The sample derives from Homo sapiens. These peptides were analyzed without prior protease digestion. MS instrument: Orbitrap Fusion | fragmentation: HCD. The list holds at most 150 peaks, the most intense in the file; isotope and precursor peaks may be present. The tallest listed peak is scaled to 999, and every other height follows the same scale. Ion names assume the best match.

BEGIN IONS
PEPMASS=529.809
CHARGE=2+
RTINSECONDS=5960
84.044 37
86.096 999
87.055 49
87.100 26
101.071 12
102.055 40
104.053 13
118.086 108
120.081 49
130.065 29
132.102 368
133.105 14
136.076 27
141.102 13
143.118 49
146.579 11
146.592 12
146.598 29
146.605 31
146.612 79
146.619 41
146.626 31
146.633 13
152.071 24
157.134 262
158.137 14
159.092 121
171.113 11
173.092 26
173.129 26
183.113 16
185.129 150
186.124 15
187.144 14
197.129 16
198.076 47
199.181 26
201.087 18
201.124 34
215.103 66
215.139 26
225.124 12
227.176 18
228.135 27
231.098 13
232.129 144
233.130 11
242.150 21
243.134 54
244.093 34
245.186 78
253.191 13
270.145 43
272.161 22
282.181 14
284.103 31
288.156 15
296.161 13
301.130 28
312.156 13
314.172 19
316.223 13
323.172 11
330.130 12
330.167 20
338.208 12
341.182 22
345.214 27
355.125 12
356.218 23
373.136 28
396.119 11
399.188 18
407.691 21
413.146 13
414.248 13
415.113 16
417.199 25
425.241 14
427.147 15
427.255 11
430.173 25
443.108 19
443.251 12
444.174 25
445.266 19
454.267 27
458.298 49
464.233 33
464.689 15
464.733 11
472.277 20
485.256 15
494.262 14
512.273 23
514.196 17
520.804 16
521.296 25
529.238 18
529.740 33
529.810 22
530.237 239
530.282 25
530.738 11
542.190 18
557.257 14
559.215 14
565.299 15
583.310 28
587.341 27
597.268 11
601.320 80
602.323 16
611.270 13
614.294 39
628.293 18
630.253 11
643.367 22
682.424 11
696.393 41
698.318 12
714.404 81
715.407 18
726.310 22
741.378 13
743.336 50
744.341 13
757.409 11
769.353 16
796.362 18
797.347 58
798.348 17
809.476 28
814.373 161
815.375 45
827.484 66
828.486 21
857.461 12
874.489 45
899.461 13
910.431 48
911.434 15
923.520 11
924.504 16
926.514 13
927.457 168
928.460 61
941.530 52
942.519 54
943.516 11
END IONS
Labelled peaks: 118.086 = y1 +V, 232.129 = y2 +N, 345.214 = y3 +L, 458.298 = y4 +L, 587.341 = y5 +E, 874.489 = y8 +SSL, 185.129 = b2 +AL, 272.161 = b3 +S, 472.277 = b5 +SL, 601.320 = b6 +E, 714.404 = b7 +L, 827.484 = b8 +L, 941.530 = b9 +N, 215.103 = y2-NH3, 857.461 = y8-NH3, 341.182 = b4-H2O, 454.267 = b5-H2O, 583.310 = b6-H2O, 696.393 = b7-H2O, 809.476 = b8-H2O, 923.520 = b9-H2O, 924.504 = b9-NH3, 157.134 = a2, 520.804 = precursor-H2O++, 521.296 = precursor-NH3++, 529.810 = precursor++, 173.129 = LS-CO internal, 183.113 = LS-H2O internal, 199.181 = LL-CO internal, 201.124 = LS internal, 215.139 = LE-CO internal, 225.124 = LE-H2O internal, 227.176 = LL internal, 228.135 = LN internal, 243.134 = LE internal, 270.145 = LSS-H2O internal, 288.156 = LSS internal, 312.156 = SLE-H2O internal, 330.167 = SLE internal, 338.208 = LEL-H2O internal, 356.218 = LEL internal, 417.199 = SSLE internal, 443.251 = SLEL internal, 84.044 = immonium E-H2O, 86.096 = immonium L/I, 87.055 = immonium N, 102.055 = immonium E, 87.100 = immonium L/I iso1, 158.137 = a2 iso1, 233.130 = y2 iso1, 602.323 = b6 iso1, 715.407 = b7 iso1, 828.486 = b8 iso1
Match: ALSSLELLNV [99%]
Molecular formula: C47H83N11O16
Monoisotopic mass: 1057.6019 Da
Backbone bonds with an ion: 7 of 9
From protein: Myb-binding protein 1A (MYBBP1A, Q9BQG0)
Stretches of unproven order: A1-L2, S4-L5
Probably mixed in: ALWNEEALL (2+, m/z 529.78): 132.102 = y1, 245.186 = y2, 316.223 = y3, 445.266 = y4, 614.294 = b5, 743.336 = b6, 814.373 = b7, 927.457 = b8